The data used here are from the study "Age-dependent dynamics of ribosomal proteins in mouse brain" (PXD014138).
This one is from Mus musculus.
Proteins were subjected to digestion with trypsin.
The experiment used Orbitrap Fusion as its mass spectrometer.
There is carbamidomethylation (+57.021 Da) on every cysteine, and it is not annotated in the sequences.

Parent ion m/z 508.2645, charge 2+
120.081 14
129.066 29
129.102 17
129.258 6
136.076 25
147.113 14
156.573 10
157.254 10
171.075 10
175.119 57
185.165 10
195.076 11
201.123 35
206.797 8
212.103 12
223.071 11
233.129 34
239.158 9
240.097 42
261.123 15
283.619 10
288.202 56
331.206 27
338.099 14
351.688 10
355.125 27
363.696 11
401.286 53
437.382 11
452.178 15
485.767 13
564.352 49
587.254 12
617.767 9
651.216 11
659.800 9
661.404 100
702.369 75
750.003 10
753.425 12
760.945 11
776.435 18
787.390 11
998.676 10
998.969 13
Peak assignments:
ion	m/z
immonium Y	136.076
y1	175.119
a2	212.103
b2-NH3	223.071
int. PY-CO	233.129
b2	240.097
int. PY	261.123
y2	288.202
y5²⁺	331.206
b3-NH3	338.099
b3	355.125
y3	401.286
b4	452.178
y4	564.352
y5	661.404
y6	776.435
Suggested sequence: [-17.0265]-QQDPYLLR, 0.99
Formula: C46H70N12O14
Mass error: +1.0 ppm
Share of listed intensity explained: 57%
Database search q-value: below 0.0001
Precursor neutral mass: 1014.514 Da
Stretches of unproven order: Q1-Q2